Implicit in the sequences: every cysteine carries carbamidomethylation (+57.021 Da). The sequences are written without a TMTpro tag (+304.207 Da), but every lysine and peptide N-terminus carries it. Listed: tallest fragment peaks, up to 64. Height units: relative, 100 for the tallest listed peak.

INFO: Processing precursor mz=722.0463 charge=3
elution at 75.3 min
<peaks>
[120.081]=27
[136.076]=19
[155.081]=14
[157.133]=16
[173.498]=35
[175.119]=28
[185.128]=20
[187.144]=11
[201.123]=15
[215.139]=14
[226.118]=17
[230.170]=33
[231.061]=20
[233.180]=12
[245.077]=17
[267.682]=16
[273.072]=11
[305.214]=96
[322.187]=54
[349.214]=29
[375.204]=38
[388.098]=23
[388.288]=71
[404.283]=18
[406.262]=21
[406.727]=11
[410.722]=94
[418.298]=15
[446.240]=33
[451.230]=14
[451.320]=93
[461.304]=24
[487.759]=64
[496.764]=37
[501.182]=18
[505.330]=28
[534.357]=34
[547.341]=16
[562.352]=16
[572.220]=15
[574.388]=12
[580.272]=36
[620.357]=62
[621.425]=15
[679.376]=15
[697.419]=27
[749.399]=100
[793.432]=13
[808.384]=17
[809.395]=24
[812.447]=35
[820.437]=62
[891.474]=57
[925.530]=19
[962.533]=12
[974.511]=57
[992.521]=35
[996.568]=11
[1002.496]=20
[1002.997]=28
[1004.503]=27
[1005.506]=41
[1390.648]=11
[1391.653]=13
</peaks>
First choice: LEARPELQDLDEEFR (90%)
Modified residues: only the fixed ones
Chemical formula: C88[13C]7H151N23[15N]2O32
Calculated monoisotopic mass: 2163.1133 Da
Explained intensity: 19%
Backbone bonds with an ion: 8 of 14
Source protein: WASH complex subunit 5 (Washc5, A0A8I6AFP0)
Taxon: Rattus norvegicus
Peak annotations: {"F immonium": 120.08, "y1": 175.12, "y3(2+)": 226.12, "whole tag": 305.21, "y2": 322.19, "b1": 418.30, "y3": 451.23, "b2": 547.34, "y4": 580.27, "y6": 808.38, "y13(2+)": 809.40, "y11": 1390.65, "y11 M+1": 1391.65}

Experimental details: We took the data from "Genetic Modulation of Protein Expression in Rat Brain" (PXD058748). Taxon: Rattus norvegicus. Recorded for this sample: material: whole brain. The protein sample was treated with trypsin for digestion. The instrument was Orbitrap Fusion, and the fragmentation method was HCD.